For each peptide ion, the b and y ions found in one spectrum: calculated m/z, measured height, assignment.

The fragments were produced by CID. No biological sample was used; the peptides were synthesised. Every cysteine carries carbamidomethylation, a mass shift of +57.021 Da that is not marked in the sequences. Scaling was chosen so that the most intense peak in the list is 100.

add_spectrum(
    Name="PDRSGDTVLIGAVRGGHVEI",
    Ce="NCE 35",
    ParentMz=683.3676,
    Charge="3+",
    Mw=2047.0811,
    moz=[213.087, 249.140, 257.124, 261.145, 306.161, 314.638, 360.213, 365.162, 369.188, 384.212, 414.696, 433.746, 456.220, 469.264, 471.238, 497.272, 513.242, 554.293, 554.317, 556.291, 591.809, 610.859, 611.315, 628.269, 641.344, 660.393, 710.917, 719.394, 729.316, 747.905, 767.416, 768.431, 776.416, 828.385, 840.457, 844.945, 866.484, 894.479, 918.508, 937.521, 941.469, 959.000, 994.543, 1054.553, 1107.627, 1111.574, 1182.611, 1220.711, 1281.680, 1319.779],
    RelativeIntensity=[1, 1, 14, 2, 1, 3, 3, 3, 2, 3, 6, 1, 3, 17, 34, 8, 8, 22, 22, 7, 7, 16, 16, 18, 9, 17, 6, 18, 10, 4, 7, 5, 27, 17, 5, 100, 10, 59, 3, 8, 23, 12, 27, 3, 8, 1, 1, 3, 1, 1],
    assignment=["b2", "y4(2+)", "b5(2+)", "y2", "y6(2+)", "b6(2+)", "y3", "b7(2+)", "b3", "y7(2+)", "b8(2+)", "y8(2+)", "b4", "y9(2+)", "b9(2+)", "y4", "b5", "y5", "y11(2+)", "b11(2+)", "b12(2+)", "y12(2+)", "y6", "b6", "b13(2+)", "y13(2+)", "y14(2+)", "b14(2+)", "b7", "b15(2+)", "y7", "y15(2+)", "b16(2+)", "b8", "y17(2+)", "b17(2+)", "y8", "b18(2+)", "y18(2+)", "y9", "b9", "b19(2+)", "y10", "b10", "y11", "b11", "b12", "y12", "b13", "y13"]
)

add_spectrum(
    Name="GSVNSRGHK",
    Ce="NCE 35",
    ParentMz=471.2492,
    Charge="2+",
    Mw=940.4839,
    moz=[147.113, 244.129, 249.151, 284.172, 292.667, 301.156, 329.667, 341.193, 358.172, 398.196, 399.222, 445.204, 497.294, 584.326, 601.305, 658.327, 698.369, 795.386],
    RelativeIntensity=[81, 100, 25, 10, 10, 17, 30, 44, 61, 51, 38, 37, 13, 35, 20, 12, 47, 97],
    assignment=["y1", "b3", "y4(2+)", "y2", "y5(2+)", "b6(2+)", "b7(2+)", "y3", "b4", "b8(2+)", "y7(2+)", "b5", "y4", "y5", "b6", "b7", "y6", "b8"]
)

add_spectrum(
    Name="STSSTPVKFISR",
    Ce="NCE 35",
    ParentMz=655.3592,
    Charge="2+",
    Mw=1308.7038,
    moz=[189.087, 262.151, 276.119, 363.151, 375.235, 375.237, 423.763, 464.199, 468.245, 474.287, 517.803, 522.303, 561.251, 561.319, 568.303, 611.843, 650.398, 660.320, 749.467, 788.415, 846.520, 935.483, 947.567, 1034.599, 1048.567, 1121.631, 1135.599],
    RelativeIntensity=[1, 3, 1, 1, 8, 8, 13, 1, 1, 5, 33, 16, 40, 40, 1, 5, 7, 1, 5, 1, 100, 3, 14, 13, 4, 9, 3],
    assignment=["b2", "y2", "b3", "b4", "y3", "y6(2+)", "y7(2+)", "b5", "b9(2+)", "y8(2+)", "y9(2+)", "y4", "b6", "y10(2+)", "b11(2+)", "y11(2+)", "y5", "b7", "y6", "b8", "y7", "b9", "y8", "y9", "b10", "y10", "b11"]
)

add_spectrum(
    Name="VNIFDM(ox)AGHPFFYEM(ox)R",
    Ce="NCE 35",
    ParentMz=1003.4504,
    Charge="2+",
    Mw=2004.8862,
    moz=[322.154, 327.203, 451.197, 474.271, 501.229, 589.298, 600.269, 614.260, 623.290, 696.824, 709.305, 736.333, 761.329, 766.818, 778.356, 807.371, 840.353, 864.392, 896.895, 908.397, 916.395, 953.916, 1005.450, 1098.504, 1142.509, 1199.530, 1245.572, 1270.567, 1392.641, 1417.603, 1532.630, 1555.704, 1679.698, 1684.746, 1792.782, 1831.782],
    RelativeIntensity=[8, 8, 14, 7, 1, 12, 4, 56, 2, 2, 63, 9, 64, 33, 7, 36, 58, 55, 38, 33, 16, 39, 27, 10, 52, 100, 49, 35, 51, 30, 22, 42, 9, 38, 2, 13],
    assignment=["y2", "b3", "y3", "b4", "b9(2+)", "b5", "y9(2+)", "y4", "b11(2+)", "b12(2+)", "y11(2+)", "b6", "y5", "y12(2+)", "b13(2+)", "b7", "y13(2+)", "b8", "y14(2+)", "y6", "b15(2+)", "y15(2+)", "y7", "b10", "y8", "y9", "b11", "y10", "b12", "y11", "y12", "b13", "y13", "b14", "y14", "b15"]
)

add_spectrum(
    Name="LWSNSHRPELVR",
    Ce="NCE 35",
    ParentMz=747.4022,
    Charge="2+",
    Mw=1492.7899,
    moz=[274.187, 300.171, 363.172, 385.238, 387.203, 387.271, 441.222, 453.767, 497.283, 501.246, 516.314, 554.270, 554.305, 588.278, 597.821, 610.812, 613.367, 660.346, 690.860, 725.337, 769.468, 881.438, 906.527, 978.490, 993.559, 1107.533, 1107.602, 1194.634, 1220.617, 1319.686],
    RelativeIntensity=[4, 8, 2, 2, 51, 51, 2, 17, 10, 4, 3, 21, 21, 9, 31, 15, 100, 31, 13, 42, 5, 55, 4, 4, 5, 71, 71, 3, 9, 71],
    assignment=["y2", "b2", "b6(2+)", "y6(2+)", "b3", "y3", "b7(2+)", "y7(2+)", "y8(2+)", "b4", "y4", "b9(2+)", "y9(2+)", "b5", "y10(2+)", "b10(2+)", "y5", "b11(2+)", "y11(2+)", "b6", "y6", "b7", "y7", "b8", "y8", "b9", "y9", "y10", "b10", "b11"]
)

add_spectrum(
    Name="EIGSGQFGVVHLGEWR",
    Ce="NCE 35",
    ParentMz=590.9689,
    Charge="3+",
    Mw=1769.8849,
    moz=[175.119, 181.103, 243.134, 274.135, 300.155, 361.198, 387.187, 399.206, 444.209, 448.741, 490.241, 498.275, 526.785, 547.262, 556.280, 572.267, 600.320, 612.822, 641.333, 660.346, 664.349, 692.860, 705.854, 719.336, 736.376, 764.886, 776.357, 797.405, 798.894, 821.428, 875.426, 896.474, 974.494, 995.542, 1052.564, 1111.553],
    RelativeIntensity=[3, 1, 3, 1, 1, 7, 1, 10, 1, 39, 3, 24, 76, 10, 7, 4, 72, 1, 1, 3, 24, 100, 3, 3, 12, 54, 1, 5, 6, 3, 9, 1, 2, 1, 1, 1],
    assignment=["y1", "y2(2+)", "b2", "y4(2+)", "b3", "y2", "b4", "y6(2+)", "b5", "y7(2+)", "y3", "y8(2+)", "y9(2+)", "y4", "b11(2+)", "b6", "y10(2+)", "b12(2+)", "b13(2+)", "y5", "y11(2+)", "y12(2+)", "b14(2+)", "b7", "y13(2+)", "y14(2+)", "b8", "y6", "b15(2+)", "y15(2+)", "b9", "y7", "b10", "y8", "y9", "b11"]
)

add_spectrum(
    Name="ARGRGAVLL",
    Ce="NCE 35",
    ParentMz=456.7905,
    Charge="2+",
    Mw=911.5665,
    moz=[132.102, 221.138, 228.146, 245.186, 249.648, 285.167, 334.701, 391.243, 415.292, 421.272, 441.268, 472.313, 498.290, 569.327, 628.414, 668.395, 685.436, 781.479],
    RelativeIntensity=[5, 10, 16, 35, 10, 20, 69, 100, 2, 13, 15, 1, 2, 4, 3, 9, 59, 5],
    assignment=["y1", "b4(2+)", "b2", "y2", "b5(2+)", "b3", "b7(2+)", "b8(2+)", "y4", "y8(2+)", "b4", "y5", "b5", "b6", "y6", "b7", "y7", "b8"]
)

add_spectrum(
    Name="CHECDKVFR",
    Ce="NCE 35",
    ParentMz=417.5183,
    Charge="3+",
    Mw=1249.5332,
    moz=[149.552, 161.597, 175.119, 211.132, 214.073, 275.179, 294.089, 298.097, 322.187, 332.692, 351.602, 421.256, 427.139, 465.184, 477.229, 538.718, 545.759, 549.351, 587.170, 664.378, 702.197, 824.408, 830.292, 929.360, 953.451],
    RelativeIntensity=[1, 1, 25, 12, 2, 41, 2, 38, 85, 11, 8, 50, 12, 18, 100, 12, 62, 15, 15, 5, 21, 2, 4, 1, 1],
    assignment=["b2(2+)", "y2(2+)", "y1", "y3(2+)", "b3(2+)", "y4(2+)", "b4(2+)", "b2", "y2", "y5(2+)", "b5(2+)", "y3", "b3", "b7(2+)", "y7(2+)", "b8(2+)", "y8(2+)", "y4", "b4", "y5", "b5", "y6", "b6", "b7", "y7"]
)

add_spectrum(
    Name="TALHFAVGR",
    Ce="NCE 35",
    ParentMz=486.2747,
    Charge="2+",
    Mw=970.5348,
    moz=[173.092, 175.119, 232.140, 286.176, 321.174, 331.209, 343.690, 370.708, 399.219, 400.232, 402.246, 423.235, 435.751, 549.314, 570.303, 641.341, 686.373, 740.409, 797.430, 799.457, 870.494],
    RelativeIntensity=[16, 3, 8, 5, 1, 12, 95, 22, 5, 82, 41, 30, 17, 100, 20, 8, 54, 7, 4, 16, 1],
    assignment=["b2", "y1", "y2", "b3", "b6(2+)", "y3", "y6(2+)", "b7(2+)", "b8(2+)", "y7(2+)", "y4", "b4", "y8(2+)", "y5", "b5", "b6", "y6", "b7", "b8", "y7", "y8"]
)